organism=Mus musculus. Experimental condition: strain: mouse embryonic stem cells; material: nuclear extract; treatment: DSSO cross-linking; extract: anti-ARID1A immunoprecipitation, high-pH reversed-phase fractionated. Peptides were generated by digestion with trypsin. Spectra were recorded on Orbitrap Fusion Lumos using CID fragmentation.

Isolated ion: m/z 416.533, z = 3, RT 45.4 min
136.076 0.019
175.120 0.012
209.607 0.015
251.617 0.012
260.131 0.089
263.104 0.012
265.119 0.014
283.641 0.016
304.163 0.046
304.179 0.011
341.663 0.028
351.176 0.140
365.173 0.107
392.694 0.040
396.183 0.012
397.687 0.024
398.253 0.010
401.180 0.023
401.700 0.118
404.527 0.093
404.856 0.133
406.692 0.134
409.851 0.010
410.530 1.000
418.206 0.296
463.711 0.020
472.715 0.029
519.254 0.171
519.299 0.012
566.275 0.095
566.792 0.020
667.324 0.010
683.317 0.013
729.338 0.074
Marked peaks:
175.120 y1 +R
304.163 y2 +E
418.206 y3 +N
209.607 y3++
519.254 y4 +T
260.131 y4++
341.663 y5++ +Y
304.179 b2 +FR
566.275 b4 +FD
283.641 b4++
729.338 b5 +Y
365.173 b5++
472.715 b7++ +TN
401.180 y3-NH3
251.617 y4-NH3++
406.692 b6-H2O++
463.711 b7-H2O++
410.530 precursor-H2O+++
263.104 int(FD)
265.119 int(YT)
136.076 Imm-Y
Plausible peptides:
* FRFDYTNER (confidence 0.99)
Molecular formula: C56H78N16O17
Calculated mass: 1246.5731 Da
Bonds covered: 6 of 8
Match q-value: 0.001
Protein: DNA-directed RNA polymerase II subunit RPB1 (Polr2a, P08775)
Protein positions: 920-928
Organism: Mus musculus
Neutral mass: 1246.577 Da
Order not fixed by the main ion series: F1-R2, F3-D4